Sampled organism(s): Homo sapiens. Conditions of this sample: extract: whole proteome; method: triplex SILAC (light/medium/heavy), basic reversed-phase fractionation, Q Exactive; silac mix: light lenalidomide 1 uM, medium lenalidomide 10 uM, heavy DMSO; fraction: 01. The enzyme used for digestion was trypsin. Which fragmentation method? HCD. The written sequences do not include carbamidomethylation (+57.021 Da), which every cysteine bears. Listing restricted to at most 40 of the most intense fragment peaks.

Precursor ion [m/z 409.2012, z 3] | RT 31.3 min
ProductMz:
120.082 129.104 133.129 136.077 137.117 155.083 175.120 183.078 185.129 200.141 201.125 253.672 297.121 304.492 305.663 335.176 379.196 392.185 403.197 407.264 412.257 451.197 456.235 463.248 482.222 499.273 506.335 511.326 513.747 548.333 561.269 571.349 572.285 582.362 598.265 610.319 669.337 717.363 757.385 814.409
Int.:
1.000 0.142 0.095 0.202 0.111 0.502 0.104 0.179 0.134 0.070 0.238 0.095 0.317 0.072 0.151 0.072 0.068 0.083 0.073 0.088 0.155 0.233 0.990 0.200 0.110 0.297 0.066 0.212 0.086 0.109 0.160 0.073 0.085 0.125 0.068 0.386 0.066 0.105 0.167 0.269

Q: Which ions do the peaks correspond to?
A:
y3 463.248
y4 610.319
y4 2+ 305.663
y5 757.385
y5 2+ 379.196
y6 814.409
y7 2+ 456.235
y7 3+ 304.492
y8 2+ 513.747
y1-H2O 129.104
b2-NH3 183.078
b3-H2O 297.121
b5-H2O 451.197
b6-H2O 598.265
p-H2O 3+ 403.197
internal PG 155.083
immonium F 120.082

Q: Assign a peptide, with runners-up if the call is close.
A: QADPGFFCRK
Match confidence: 99%